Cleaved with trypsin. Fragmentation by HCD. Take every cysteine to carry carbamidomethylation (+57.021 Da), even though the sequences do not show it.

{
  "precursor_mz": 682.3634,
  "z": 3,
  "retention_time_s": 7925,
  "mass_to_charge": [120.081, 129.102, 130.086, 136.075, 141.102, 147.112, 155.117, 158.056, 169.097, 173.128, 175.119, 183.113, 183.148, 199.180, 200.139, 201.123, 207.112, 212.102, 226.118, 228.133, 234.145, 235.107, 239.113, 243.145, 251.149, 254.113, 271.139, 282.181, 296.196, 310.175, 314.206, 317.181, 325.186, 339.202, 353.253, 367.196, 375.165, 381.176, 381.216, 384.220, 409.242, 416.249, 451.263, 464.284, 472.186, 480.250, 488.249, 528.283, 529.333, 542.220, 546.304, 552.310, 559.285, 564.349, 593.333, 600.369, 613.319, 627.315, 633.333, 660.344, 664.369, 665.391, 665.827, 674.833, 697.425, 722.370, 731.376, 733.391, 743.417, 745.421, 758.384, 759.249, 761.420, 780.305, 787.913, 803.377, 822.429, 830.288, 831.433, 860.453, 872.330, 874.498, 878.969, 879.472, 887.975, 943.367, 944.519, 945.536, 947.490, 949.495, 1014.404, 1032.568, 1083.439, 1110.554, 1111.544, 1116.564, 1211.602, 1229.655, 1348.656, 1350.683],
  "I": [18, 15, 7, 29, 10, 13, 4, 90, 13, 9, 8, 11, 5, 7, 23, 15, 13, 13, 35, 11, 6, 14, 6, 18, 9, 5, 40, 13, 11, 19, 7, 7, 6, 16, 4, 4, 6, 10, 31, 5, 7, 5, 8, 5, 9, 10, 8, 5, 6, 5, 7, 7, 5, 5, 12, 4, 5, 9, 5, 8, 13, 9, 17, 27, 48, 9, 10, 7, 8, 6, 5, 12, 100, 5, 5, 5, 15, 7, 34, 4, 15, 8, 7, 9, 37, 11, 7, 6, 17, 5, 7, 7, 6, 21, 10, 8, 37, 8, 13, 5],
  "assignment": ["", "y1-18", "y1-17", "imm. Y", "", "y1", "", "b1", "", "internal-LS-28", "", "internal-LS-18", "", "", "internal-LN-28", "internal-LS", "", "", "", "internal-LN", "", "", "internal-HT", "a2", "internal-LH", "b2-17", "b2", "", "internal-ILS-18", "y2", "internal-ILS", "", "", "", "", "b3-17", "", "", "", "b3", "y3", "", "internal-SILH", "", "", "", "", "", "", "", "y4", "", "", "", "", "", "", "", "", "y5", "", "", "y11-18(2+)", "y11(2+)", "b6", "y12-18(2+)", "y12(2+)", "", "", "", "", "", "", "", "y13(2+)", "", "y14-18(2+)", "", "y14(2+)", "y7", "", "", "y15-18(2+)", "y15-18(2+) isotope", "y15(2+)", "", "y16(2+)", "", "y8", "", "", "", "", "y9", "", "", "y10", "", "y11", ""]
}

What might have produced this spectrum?
(carb)-NILSILHTYSSLNHVYK
Posterior probability: 99%